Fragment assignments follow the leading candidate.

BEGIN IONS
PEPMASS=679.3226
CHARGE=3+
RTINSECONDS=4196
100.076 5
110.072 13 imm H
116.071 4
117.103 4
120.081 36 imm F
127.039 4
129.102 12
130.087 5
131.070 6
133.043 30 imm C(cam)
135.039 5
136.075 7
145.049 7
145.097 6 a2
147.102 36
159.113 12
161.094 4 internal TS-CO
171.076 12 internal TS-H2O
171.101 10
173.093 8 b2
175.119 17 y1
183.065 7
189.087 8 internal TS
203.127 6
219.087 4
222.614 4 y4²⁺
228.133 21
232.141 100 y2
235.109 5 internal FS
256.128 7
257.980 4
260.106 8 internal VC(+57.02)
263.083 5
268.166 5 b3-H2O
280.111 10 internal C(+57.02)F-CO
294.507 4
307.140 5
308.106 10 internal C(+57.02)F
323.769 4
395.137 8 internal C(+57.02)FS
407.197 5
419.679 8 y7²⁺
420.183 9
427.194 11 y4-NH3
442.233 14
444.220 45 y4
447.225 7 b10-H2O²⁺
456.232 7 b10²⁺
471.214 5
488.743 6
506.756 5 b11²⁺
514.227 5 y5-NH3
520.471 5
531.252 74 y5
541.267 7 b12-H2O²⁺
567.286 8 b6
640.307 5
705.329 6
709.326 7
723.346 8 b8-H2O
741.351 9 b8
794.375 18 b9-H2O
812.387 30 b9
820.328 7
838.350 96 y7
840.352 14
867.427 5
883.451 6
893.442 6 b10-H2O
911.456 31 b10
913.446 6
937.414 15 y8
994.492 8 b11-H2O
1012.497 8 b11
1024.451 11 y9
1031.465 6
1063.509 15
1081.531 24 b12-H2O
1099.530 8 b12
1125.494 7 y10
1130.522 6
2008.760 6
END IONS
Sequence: ATLSGHSSAVTSVC(+57.02)FSPDGR
Certainty: 99%
Chemical formula: C84H134N26O31S
Calculated mass: 2034.9429 Da
Precursor error: +1.5 ppm
Explained intensity: 70%
Protein match: Uncharacterized protein (CHLRE_08g364000v5, A0A2K3DGQ3)
Protein's organism: Chlamydomonas reinhardtii
Order taken from the database: A1-T2, L3-H6, C14-F15, P17-D18

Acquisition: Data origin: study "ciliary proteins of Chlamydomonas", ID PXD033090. The sample was prepared from Chlamydomonas reinhardtii. Recorded for this sample: strain: 21gr (CC-1690, mt+); genotype: wild type; material: cilia. Proteins were digested with trypsin. Instrument used: Q Exactive HF. Fragmentation used: HCD.